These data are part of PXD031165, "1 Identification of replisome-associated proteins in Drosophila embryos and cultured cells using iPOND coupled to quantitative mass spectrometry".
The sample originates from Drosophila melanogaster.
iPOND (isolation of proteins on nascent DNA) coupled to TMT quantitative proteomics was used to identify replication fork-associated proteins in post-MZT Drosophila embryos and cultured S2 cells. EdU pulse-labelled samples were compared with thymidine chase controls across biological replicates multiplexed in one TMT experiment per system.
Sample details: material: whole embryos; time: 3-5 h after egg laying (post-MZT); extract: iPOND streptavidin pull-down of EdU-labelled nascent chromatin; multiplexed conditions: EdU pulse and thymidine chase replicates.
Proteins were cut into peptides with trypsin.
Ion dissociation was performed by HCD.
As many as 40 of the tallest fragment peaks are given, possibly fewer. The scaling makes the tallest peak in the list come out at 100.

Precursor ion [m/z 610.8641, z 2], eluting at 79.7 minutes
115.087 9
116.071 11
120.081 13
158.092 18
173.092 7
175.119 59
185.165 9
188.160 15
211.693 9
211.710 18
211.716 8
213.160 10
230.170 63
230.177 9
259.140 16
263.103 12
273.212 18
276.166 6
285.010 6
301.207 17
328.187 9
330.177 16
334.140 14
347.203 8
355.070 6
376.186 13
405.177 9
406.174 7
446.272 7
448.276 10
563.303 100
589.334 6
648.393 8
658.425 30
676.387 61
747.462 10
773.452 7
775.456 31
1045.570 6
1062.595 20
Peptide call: (tmt)-AFDLVVATR
Assignment confidence: very high
Modified residues: a TMT 6/10/11-plex tag on the N-terminus; Theoretical neutral mass: 1219.7128 Da; Matched intensity: 78%; Taxon: Drosophila melanogaster; Order not fixed by the main ion series: none
Annotated peaks:
  120.081 immonium F
  158.092 y1-NH3
  173.092 AT internal
  175.119 y1
  185.165 LV-CO internal
  213.160 LV internal
  230.170 cleaved tag
  259.140 y2-NH3
  263.103 FD internal
  273.212 a1
  276.166 y2
  301.207 b1
  328.187 DLV internal
  330.177 y3-NH3
  347.203 y3
  376.186 FDL internal
  446.272 y4
  448.276 b2
  563.303 b3
  648.393 a4
  658.425 y6
  676.387 b4
  747.462 a5
  773.452 y7
  775.456 b5